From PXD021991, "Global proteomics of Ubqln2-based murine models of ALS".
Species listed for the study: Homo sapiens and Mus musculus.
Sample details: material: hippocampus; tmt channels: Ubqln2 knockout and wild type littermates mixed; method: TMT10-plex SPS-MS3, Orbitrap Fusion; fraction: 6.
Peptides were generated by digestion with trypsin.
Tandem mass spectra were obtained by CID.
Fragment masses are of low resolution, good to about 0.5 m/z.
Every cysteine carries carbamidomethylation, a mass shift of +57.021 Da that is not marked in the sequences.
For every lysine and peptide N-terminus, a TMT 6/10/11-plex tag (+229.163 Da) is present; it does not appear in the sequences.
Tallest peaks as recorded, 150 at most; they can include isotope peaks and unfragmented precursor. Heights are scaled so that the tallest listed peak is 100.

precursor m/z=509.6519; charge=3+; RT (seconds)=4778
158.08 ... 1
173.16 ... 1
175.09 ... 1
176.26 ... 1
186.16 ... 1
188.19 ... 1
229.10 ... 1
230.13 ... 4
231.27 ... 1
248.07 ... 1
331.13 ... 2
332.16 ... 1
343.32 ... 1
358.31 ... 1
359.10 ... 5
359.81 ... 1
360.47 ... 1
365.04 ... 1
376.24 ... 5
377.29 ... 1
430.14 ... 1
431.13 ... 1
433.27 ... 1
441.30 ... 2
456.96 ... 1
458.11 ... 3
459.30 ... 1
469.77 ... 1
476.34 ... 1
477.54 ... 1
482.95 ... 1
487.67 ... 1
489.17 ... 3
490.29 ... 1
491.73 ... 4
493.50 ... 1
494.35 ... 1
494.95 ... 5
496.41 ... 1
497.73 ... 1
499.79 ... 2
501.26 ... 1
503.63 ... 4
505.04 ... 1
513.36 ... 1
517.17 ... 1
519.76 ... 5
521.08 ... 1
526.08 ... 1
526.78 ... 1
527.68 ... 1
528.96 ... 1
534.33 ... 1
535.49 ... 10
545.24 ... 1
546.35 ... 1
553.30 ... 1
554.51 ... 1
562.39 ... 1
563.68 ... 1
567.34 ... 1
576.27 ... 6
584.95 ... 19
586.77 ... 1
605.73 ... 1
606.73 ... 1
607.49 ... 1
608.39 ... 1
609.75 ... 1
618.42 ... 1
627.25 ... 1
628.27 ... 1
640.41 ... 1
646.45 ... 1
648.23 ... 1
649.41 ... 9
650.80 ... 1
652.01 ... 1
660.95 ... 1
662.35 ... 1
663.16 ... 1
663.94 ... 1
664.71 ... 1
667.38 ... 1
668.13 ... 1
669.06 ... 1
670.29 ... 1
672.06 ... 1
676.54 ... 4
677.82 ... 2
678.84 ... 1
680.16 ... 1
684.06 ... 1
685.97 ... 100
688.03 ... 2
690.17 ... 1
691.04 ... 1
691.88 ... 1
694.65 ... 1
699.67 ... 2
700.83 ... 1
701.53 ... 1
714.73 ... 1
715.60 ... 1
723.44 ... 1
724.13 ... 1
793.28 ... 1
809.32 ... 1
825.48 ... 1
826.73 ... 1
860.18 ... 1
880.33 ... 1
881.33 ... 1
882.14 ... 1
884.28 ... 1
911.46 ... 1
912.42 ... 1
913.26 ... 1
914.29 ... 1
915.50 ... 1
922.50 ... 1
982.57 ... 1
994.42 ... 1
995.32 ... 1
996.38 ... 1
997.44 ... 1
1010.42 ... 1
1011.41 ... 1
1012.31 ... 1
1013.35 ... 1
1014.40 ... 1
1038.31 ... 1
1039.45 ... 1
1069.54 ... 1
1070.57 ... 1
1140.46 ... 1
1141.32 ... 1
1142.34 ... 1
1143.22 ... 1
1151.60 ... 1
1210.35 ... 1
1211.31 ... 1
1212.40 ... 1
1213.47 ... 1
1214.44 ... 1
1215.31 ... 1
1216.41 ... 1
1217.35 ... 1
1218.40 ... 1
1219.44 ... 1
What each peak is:
y1 +K	376.24
y2 +L	489.17
y6++	491.73
y7++ +S	535.49
b2 +DL	458.11
b7++	519.76
y1-NH3	359.10
parent-H2O+++	503.63
y1 isotope	377.29
b2 isotope	459.30
y2 isotope	490.29
Candidate sequences:
  DLSRHISLK (0.99)
Modified residues: only the fixed ones | Chemical formula: C62[13C]8H121N17[15N]2O18 | Mass error: -0.5 ppm | Share of listed intensity explained: 17% | Cleavages seen: 4 of 8 | Neutral mass: 1525.934 Da